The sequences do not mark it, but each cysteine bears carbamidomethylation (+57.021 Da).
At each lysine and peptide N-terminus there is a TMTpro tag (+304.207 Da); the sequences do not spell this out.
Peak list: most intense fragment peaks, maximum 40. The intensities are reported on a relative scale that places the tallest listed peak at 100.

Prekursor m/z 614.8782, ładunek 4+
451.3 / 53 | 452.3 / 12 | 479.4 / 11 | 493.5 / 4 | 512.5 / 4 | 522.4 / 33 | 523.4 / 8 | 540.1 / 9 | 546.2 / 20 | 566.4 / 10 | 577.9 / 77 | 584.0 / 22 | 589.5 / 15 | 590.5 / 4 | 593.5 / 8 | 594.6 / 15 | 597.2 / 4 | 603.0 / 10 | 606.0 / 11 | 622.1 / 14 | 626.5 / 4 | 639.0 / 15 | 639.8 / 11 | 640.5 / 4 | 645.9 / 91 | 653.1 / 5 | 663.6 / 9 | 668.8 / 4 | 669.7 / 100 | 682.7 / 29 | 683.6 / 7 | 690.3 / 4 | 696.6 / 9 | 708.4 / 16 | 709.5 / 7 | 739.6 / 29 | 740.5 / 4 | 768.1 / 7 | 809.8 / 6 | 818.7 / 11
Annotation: 451.3 [y1]; 522.4 [y2]; 593.5 [y3]; 708.4 [y4]; 696.6 [y11²⁺]; 626.5 [b6²⁺]; 739.6 [b8²⁺]; 768.1 [b9²⁺]; 818.7 [b10²⁺]; 452.3 [y1 M+1]; 523.4 [y2 M+1]
Rank 1: KQSLGELIGTLN[Deamidated]AAK (prob. 95%)
Modified residues: deamidation on N12 | Precursor error: +0.2 ppm | Cleavages seen: 9 of 14 | Protein match: Triosephosphate isomerase (TPI1, P60174) | Protein positions: 19-33 | Neutral mass: 2455.484 Da

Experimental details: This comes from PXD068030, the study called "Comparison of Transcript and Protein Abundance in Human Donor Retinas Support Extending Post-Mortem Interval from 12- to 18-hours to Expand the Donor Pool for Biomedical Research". Sample: Homo sapiens. The study tested whether extending the post-mortem interval from 12 to 18 hours changes transcript and protein abundance in human donor retinas. Paired eyes from 7 donors were used: the right eye retina was preserved at 12 hours and the left eye at 18 hours. Proteins were measured by TMTpro 16-plex quantitative proteomics, with all samples in one multiplex split into high-pH fractions. Recorded for this sample: material: retina (macular punch inferior to fovea); mixed in multiplex: post-mortem interval 12 h and 18 h, 7 donors; fraction: high pH fraction 34% acetonitrile. Cleaved with trypsin. Mass spectrometer: Orbitrap Eclipse. Fragmentation method: CID. Fragment masses are of low resolution, good to about 0.5 m/z.